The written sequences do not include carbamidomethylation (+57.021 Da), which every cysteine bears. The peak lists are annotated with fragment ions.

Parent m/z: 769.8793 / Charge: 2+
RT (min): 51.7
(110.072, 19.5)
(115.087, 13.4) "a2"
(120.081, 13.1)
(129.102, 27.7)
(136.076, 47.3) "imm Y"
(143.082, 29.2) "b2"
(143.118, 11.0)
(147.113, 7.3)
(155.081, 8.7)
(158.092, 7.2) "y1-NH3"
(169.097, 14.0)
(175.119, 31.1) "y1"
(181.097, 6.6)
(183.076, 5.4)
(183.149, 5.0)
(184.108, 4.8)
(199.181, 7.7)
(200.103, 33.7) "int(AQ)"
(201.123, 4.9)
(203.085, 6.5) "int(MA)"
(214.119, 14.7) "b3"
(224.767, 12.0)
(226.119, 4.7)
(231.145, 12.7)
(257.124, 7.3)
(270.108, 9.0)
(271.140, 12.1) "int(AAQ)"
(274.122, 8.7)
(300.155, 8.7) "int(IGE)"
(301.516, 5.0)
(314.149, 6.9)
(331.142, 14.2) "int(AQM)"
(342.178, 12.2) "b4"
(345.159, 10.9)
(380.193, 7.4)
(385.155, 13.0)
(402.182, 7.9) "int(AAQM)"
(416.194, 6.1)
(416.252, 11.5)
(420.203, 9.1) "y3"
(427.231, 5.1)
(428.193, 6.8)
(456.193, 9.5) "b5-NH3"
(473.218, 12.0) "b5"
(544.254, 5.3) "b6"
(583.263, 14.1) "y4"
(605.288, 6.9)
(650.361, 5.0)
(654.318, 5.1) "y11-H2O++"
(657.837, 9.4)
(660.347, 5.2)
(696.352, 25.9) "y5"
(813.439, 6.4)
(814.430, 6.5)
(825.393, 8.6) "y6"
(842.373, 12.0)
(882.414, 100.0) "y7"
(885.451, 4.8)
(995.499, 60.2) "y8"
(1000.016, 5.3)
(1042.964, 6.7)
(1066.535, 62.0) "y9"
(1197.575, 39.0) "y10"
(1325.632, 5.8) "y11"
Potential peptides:
- AAAQMAIGEIYNMR, probability 0.99
Formula: C65H107N19O20S2 | Calculated mass: 1537.7381 Da | Cleavages seen: 11 of 13 | Organism: Streptomyces peucetius | Precursor neutral mass: 1537.744 Da

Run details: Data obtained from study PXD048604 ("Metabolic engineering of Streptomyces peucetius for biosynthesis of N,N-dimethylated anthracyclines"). Organism(s): Streptomyces peucetius subsp. caesius. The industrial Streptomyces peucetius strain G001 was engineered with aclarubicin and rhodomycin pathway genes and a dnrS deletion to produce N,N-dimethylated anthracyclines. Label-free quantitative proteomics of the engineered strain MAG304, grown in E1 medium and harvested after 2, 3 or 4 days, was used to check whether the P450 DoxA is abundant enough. The peptides come from proteins digested with trypsin. Acquisition: HCD on Q Exactive HF.